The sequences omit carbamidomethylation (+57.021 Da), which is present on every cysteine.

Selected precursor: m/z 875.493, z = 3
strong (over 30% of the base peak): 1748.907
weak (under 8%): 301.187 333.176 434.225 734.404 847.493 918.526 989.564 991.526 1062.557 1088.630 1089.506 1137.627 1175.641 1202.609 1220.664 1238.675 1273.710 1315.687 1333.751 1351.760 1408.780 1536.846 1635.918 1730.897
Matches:
1) RPVVN(+0.98)LGGETLTIGQVAAISTVGGSVK, probability 75%
What each peak is: 734.404: y8; 847.493: y9; 918.526: y10; 989.564: y11; 1088.630: y12; 1137.627: b11; 1220.664: b12-H2O; 1238.675: b12; 1273.710: y14; 1333.751: b13-H2O; 1351.760: b13; 1408.780: b14; 1536.846: b15; 1635.918: b16

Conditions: Organism: Arabidopsis thaliana. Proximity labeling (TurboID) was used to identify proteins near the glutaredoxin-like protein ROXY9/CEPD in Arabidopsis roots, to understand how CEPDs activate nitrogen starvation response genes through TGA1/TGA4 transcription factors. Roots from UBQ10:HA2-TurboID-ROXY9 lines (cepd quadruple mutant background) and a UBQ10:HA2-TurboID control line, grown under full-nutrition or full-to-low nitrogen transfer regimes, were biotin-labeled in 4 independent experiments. Recorded for this sample: strain: Col-0; material: root; treatment: biotin 150 µM, 1 h; extract: streptavidin pull-down of biotinylated proteins. Protein cleavage by trypsin. Instrument | Q Exactive HF. Note that fragments of known charge are reported as if singly charged.